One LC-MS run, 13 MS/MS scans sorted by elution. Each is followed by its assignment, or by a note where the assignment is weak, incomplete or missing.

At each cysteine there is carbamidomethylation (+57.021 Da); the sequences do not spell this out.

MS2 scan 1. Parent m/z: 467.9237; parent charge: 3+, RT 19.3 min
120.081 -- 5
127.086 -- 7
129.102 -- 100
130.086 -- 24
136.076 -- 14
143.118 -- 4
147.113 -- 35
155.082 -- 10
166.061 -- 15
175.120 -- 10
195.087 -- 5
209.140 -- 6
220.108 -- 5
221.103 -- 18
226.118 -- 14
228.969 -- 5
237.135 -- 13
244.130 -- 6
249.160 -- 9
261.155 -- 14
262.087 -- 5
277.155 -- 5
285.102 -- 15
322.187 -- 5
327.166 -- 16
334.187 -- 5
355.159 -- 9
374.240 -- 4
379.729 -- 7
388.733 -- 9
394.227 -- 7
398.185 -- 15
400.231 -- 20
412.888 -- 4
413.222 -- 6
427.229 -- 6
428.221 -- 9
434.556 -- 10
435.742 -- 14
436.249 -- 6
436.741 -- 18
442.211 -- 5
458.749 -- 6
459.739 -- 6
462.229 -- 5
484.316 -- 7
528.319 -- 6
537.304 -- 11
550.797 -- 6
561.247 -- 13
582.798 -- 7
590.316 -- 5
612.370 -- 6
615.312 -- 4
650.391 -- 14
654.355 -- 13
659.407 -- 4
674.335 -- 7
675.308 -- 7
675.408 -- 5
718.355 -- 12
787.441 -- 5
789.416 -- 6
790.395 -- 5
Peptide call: K[Methyl]VLEQAEKDAEK (very low); alternatively KVLE[Methyl]QAEKDAEK (very low)
Positional isomers that this scan does not fully resolve.
Neutral mass: 1400.749 Da
Fragment annotation (top candidate): y1-H2O 129.102 | y1-NH3 130.086 | y1 147.113 | b4 484.316 | y5 590.316 | b5 612.370 | y7 790.395

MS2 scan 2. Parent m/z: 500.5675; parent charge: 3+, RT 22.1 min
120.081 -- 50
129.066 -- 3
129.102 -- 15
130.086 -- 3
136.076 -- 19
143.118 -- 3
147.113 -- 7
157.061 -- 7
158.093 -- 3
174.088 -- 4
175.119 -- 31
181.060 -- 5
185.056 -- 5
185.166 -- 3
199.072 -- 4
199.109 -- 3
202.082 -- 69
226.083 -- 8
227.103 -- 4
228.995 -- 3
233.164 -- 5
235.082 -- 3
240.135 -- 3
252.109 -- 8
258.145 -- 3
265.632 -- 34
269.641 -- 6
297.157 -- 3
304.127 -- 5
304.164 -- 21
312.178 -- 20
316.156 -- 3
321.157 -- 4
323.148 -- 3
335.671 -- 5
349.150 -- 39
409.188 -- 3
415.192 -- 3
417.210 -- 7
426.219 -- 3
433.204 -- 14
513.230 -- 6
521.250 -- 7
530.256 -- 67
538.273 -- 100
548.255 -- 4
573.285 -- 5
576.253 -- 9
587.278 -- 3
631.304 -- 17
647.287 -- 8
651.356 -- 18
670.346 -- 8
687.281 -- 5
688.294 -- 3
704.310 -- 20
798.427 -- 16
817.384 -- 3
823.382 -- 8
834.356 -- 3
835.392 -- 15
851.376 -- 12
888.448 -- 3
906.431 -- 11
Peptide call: no peptide assigned
Neutral mass: 1498.681 Da

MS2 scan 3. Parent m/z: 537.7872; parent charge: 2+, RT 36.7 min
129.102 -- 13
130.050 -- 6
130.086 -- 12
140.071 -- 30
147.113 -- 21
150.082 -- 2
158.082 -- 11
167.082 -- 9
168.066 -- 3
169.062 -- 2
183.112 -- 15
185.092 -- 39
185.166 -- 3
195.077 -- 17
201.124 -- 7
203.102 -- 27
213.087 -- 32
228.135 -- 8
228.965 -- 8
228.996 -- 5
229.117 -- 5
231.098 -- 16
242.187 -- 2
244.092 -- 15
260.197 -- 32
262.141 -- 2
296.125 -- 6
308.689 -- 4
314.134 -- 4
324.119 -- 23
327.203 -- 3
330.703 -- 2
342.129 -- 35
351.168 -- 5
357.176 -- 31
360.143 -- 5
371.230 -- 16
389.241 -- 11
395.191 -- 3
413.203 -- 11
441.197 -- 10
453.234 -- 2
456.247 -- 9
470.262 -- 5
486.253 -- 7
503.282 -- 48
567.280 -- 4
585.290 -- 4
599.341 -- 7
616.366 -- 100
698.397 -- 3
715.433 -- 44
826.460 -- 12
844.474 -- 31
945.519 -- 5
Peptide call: unassigned
Neutral mass: 1073.560 Da

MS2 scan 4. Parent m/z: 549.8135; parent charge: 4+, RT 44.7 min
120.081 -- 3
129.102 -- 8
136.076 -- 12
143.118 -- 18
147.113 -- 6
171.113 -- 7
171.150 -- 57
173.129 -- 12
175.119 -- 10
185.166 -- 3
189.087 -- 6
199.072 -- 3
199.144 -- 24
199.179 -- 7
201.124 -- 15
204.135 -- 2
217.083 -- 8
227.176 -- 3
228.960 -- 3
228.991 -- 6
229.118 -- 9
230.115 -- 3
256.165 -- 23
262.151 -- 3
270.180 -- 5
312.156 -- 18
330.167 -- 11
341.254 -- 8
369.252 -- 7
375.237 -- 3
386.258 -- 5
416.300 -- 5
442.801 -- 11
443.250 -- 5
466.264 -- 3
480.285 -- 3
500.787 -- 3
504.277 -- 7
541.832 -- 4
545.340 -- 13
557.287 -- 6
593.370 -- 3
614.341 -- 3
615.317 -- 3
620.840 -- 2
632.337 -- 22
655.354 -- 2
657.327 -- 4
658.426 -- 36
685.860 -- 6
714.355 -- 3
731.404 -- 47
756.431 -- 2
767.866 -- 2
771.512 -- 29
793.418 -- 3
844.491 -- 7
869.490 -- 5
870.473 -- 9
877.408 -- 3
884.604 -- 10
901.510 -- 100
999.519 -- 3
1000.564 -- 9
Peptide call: no confident match
Neutral mass: 2195.225 Da

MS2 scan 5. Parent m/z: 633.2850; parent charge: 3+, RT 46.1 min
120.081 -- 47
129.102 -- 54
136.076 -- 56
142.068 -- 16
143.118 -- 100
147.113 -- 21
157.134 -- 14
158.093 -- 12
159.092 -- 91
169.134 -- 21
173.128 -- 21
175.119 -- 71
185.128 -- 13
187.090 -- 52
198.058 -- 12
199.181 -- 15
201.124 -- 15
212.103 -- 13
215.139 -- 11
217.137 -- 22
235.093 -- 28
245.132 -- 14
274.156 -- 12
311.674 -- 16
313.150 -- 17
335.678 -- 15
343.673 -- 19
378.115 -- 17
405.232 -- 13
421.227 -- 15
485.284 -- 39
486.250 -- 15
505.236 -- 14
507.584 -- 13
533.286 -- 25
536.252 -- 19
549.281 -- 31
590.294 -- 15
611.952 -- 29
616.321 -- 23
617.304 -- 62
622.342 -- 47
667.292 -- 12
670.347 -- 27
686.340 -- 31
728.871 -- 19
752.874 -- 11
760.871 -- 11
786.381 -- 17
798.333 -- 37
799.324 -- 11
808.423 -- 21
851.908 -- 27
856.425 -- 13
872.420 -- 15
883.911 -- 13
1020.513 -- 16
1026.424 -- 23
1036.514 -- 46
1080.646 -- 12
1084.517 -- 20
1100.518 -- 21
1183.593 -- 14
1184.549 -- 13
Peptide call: MMDMK[Methyl]FPMWHQM[Oxidation]VR (very low); alternatively MMDMK[Methyl]FPMW[Oxidation]HQMVR (very low); alternatively MMDMK[Methyl]FPM[Oxidation]WHQMVR (very low); alternatively MMDMK[Methyl]FPMWH[Oxidation]QMVR (very low)
Positional isomers that this scan does not fully resolve.
Neutral mass: 1896.833 Da
Fragment annotation (top candidate): immonium F 120.081 | y1-NH3 158.093 | immonium W 159.092 | y1 175.119 | a2 235.093 | y5-CH4SO(2+) 311.674 | y5(2+) 343.673 | b3 378.115 | y3 421.227 | y4-CH4SO 485.284 | y11(3+) 507.584 | DMK[Methyl]F internal 536.252 | y4 549.281 | precursor-CH4SO(3+) 611.952 | y5-CH4SO 622.342 | y5 686.340 | y11-CH4SO(2+) 728.871 | y11(2+) 760.871 | b6 798.333 | y6-CH4SO 808.423 | y13-CH4SO(2+) 851.908 | y6 872.420 | y13(2+) 883.911 | b8 1026.424 | y8-CH4SO 1036.514 | y8 1100.518

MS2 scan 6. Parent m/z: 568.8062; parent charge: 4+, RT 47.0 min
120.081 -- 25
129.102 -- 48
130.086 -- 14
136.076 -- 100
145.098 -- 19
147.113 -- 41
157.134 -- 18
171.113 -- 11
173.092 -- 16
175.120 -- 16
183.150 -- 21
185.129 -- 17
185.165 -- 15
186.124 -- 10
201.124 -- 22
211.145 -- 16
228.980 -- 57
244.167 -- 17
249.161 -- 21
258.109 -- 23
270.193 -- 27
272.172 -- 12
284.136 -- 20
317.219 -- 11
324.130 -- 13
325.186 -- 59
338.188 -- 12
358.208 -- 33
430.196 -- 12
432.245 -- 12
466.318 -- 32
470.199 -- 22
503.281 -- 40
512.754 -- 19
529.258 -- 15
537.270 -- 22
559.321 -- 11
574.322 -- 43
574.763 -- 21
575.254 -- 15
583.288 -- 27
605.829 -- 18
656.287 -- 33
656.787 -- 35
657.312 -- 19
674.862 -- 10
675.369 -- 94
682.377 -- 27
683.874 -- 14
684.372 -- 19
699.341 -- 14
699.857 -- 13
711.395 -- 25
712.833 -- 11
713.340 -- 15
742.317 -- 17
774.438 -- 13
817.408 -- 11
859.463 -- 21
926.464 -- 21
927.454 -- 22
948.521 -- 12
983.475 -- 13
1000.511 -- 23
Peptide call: RLPVTDEDGKVVGMVTAADAVK at M+1 (high)
Mods: none
Bonds covered: 14 of 21
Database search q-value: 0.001
Neutral mass: 2271.196 Da (M+1 peak)
Fragment annotation: y1-H2O 129.102 | y1-NH3 130.086 | y1 147.113 | b3-H2O(2+) 175.120 | AAD internal 258.109 | b2 270.193 | y3 317.219 | y7(2+) 338.188 | EDGK internal 430.196 | y4 432.245 | b4 466.318 | y5 503.281 | y6 574.322 | b11(2+) 605.829 | b13-H2O(2+) 674.862 | y7 675.369 | b6 682.377 | b13(2+) 683.874 | b13(2+)+i 684.372 | y8 774.438 | b8 926.464 | b9 983.475

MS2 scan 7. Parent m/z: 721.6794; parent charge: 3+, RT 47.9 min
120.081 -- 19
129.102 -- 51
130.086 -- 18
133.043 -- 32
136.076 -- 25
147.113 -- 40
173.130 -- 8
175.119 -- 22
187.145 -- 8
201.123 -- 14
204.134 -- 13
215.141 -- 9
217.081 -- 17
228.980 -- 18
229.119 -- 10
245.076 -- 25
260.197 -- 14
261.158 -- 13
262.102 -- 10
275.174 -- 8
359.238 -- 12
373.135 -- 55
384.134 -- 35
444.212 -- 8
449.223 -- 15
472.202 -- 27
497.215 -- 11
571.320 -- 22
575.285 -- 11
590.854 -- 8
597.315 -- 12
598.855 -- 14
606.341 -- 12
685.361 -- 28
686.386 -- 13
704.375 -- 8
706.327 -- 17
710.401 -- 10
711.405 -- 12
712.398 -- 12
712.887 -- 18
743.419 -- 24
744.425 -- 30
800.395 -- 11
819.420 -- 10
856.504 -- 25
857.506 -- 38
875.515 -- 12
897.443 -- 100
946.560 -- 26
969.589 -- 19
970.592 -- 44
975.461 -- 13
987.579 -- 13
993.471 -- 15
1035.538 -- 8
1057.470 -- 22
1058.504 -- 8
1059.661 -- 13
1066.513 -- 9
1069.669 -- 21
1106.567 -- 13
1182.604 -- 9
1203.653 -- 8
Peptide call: no reliable match
Neutral mass: 2162.016 Da

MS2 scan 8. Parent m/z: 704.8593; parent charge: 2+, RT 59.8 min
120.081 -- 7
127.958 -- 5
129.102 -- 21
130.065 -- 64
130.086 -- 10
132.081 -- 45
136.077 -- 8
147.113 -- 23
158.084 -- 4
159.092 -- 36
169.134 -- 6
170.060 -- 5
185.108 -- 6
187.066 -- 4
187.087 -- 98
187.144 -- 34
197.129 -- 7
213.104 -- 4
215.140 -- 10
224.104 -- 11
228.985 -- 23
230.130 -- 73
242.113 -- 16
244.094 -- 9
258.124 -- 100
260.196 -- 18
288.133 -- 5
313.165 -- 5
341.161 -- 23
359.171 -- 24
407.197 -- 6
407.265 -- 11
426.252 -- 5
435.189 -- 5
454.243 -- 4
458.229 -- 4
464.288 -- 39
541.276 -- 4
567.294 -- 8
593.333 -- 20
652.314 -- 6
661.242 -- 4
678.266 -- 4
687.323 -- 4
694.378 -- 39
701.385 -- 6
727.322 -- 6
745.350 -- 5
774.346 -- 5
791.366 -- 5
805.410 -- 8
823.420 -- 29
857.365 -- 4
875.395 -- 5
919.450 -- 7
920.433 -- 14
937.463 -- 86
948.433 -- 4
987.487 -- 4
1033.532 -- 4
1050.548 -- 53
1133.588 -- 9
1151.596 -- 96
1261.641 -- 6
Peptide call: no peptide assigned
Neutral mass: 1407.704 Da

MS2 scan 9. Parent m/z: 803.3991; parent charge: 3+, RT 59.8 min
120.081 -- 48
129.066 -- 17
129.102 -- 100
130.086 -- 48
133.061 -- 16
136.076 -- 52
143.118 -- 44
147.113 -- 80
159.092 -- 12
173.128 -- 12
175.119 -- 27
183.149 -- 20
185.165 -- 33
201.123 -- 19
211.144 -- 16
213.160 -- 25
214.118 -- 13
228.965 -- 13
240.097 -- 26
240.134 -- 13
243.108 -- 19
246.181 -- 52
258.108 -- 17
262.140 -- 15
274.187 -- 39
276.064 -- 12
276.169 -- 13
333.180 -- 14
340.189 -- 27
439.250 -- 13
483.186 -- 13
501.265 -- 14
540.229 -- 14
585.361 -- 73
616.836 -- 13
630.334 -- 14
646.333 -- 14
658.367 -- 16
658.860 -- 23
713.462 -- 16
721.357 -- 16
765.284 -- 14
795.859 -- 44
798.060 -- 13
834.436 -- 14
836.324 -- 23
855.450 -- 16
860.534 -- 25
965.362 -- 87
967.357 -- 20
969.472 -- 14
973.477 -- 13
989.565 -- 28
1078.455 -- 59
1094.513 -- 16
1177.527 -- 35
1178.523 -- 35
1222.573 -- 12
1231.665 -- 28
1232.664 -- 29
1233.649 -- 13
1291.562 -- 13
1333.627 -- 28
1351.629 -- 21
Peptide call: DCSEK[Methyl]MAELVNQEFKPLEVK (medium); alternatively DCSE[Methyl]KMAELVNQEFKPLEVK (very low)
Positional isomers that this scan does not fully resolve.
Neutral mass: 2407.175 Da
Fragment annotation (top candidate): immonium F 120.081 | y1-H2O 129.102 | y1-NH3 130.086 | y1 147.113 | y2 246.181 | b2 276.064 | PLE internal 340.189 | b8(2+) 483.186 | y5 585.361 | y6 713.462 | b6 765.284 | b7 836.324 | y7 860.534 | b8 965.362 | y8 989.565 | b9 1078.455 | b10 1177.527 | b10+i 1178.523 | y10 1231.665 | y10+i 1232.664 | b11 1291.562

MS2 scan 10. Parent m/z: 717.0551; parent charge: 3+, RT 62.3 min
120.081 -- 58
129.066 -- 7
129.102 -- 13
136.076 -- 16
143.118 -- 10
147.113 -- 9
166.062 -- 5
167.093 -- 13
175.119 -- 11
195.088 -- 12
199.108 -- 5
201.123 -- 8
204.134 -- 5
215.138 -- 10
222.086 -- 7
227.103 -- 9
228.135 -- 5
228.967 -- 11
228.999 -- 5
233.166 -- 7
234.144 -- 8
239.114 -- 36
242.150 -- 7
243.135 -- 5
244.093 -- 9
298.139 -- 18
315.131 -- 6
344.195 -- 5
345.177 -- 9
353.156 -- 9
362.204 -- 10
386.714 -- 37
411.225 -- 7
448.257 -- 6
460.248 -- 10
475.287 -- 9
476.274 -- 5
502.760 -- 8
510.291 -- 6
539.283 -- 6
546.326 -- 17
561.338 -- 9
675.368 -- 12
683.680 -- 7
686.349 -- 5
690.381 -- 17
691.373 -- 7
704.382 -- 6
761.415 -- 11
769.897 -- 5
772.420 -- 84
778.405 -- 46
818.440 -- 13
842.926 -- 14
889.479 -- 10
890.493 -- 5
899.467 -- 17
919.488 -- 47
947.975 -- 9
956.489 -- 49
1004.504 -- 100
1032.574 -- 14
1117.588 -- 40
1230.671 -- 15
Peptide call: not identified
Neutral mass: 2148.143 Da

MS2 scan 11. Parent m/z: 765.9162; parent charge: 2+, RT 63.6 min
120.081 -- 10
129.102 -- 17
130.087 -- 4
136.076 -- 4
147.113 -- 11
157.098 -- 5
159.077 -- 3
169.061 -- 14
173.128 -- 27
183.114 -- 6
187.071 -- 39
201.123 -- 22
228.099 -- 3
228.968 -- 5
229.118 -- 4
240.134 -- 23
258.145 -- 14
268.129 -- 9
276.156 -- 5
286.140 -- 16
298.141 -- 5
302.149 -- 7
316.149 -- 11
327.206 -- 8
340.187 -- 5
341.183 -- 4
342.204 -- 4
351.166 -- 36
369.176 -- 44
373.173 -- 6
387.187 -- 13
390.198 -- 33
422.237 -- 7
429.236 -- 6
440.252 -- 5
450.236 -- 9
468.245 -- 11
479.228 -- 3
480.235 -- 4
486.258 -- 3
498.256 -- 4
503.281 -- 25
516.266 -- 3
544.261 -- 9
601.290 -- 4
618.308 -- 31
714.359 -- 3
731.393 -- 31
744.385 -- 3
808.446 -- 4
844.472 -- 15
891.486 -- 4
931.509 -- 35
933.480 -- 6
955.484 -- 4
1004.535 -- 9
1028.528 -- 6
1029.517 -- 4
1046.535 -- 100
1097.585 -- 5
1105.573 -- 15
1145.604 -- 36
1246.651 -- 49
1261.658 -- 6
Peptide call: GVLGVTATDLSALEGK (low); alternatively GVLGVTATDLSALGEK (very low)
The order of two neighbouring residues is in doubt.
Neutral mass: 1529.818 Da
Fragment annotation (top candidate): a2 129.102 | y1-NH3 130.087 | y1 147.113 | b2 157.098 | y3-NH3 316.149 | b4 327.206 | y4-NH3 429.236 | y9 933.480 | y10 1004.535 | y11 1105.573 | y13 1261.658

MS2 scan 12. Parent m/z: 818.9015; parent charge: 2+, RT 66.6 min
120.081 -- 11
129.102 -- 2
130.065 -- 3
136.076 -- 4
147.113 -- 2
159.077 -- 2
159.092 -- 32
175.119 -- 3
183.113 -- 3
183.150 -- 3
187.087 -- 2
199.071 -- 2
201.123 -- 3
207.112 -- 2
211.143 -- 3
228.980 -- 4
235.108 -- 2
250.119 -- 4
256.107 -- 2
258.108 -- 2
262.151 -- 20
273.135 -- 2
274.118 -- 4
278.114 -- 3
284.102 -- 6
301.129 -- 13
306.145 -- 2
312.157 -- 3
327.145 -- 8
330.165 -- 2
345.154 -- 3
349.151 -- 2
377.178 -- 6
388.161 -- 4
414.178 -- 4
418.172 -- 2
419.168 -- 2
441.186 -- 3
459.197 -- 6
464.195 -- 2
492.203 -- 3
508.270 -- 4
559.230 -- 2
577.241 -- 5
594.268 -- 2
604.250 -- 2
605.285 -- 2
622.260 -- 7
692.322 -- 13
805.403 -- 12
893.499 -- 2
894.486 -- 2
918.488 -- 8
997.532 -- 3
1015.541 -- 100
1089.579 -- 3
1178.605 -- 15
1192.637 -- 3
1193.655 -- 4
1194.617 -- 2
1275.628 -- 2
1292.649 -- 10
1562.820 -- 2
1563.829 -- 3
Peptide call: AAW[Oxidation]NYPILSLDDSR (medium)
Neutral mass: 1635.788 Da
Fragment annotation: immonium Y 136.076 | immonium W 159.092 | y1 175.119 | LS-H2O internal 183.113 | PI-CO internal 183.150 | LS internal 201.123 | PI internal 211.143 | NY-CO internal 250.119 | y2 262.151 | AW[Oxidation] internal 274.118 | NY internal 278.114 | b3-H2O 327.145 | b3 345.154 | y3 377.178 | AW[Oxidation]N internal 388.161 | b4-H2O 441.186 | b4 459.197 | y4 492.203 | y9(2+) 508.270 | W[Oxidation]NYP internal 577.241 | a5 594.268 | b5-H2O 604.250 | y5 605.285 | b5 622.260 | y6 692.322 | y7 805.403 | y8 918.488 | y9-H2O 997.532 | y9 1015.541 | y10 1178.605 | y11-NH3 1275.628 | y11 1292.649

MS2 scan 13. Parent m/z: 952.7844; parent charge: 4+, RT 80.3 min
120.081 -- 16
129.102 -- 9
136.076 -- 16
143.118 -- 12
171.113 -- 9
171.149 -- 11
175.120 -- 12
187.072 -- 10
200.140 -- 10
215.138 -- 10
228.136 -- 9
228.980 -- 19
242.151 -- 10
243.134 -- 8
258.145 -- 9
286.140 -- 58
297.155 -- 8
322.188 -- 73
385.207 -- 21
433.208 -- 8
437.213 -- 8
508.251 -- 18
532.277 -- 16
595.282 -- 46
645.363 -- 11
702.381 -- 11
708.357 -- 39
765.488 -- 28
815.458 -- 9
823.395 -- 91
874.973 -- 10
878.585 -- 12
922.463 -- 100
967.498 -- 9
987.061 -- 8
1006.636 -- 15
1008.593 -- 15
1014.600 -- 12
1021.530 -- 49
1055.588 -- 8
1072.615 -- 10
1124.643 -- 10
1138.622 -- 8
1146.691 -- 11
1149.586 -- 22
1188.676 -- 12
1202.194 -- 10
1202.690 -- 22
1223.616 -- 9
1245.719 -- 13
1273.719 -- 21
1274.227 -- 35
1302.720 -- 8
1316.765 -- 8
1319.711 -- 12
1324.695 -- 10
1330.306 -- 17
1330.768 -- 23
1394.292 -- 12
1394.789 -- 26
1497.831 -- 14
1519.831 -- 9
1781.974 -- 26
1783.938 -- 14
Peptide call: ADVVFLGLPHGVSLNYVPK[Methyl]LLEIGLQVVDLSADFR (low); alternatively ADVVFLGLPHGVSLNYVPKLLE[Methyl]IGLQVVDLSADFR (very low)
Positional isomers that this scan does not fully resolve.
Neutral mass: 3807.108 Da
Fragment annotation (top candidate): immonium F 120.081 | immonium Y 136.076 | LG-CO internal 143.118 | LG internal 171.113 | y1 175.120 | b2 187.072 | LN-CO internal 200.140 | LE-CO internal 215.138 | LN internal 228.136 | LQ internal 242.151 | LE internal 243.134 | a3 258.145 | b3 286.140 | y2 322.188 | b4 385.207 | y3 437.213 | y4 508.251 | b5 532.277 | y5 595.282 | b6 645.363 | b7 702.381 | y6 708.357 | b8 815.458 | y7 823.395 | y8 922.463 | y9 1021.530 | b32(3+) 1124.643 | y10 1149.586 | b22(2+) 1188.676 | b24(2+) 1273.719 | b24(2+)+i 1274.227 | y12 1319.711 | b26(2+) 1394.292 | b26(2+)+i 1394.789 | b15 1519.831 | b17 1781.974

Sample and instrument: Recorded for this sample: organism: Metallosphaera javensis and Candidatus Micrarchaeota ARM-1; material: whole cells; treatment: co-culture with symbiont ARM-1. The protease here was trypsin. Spectra were recorded on Orbitrap Exploris 480 using HCD fragmentation.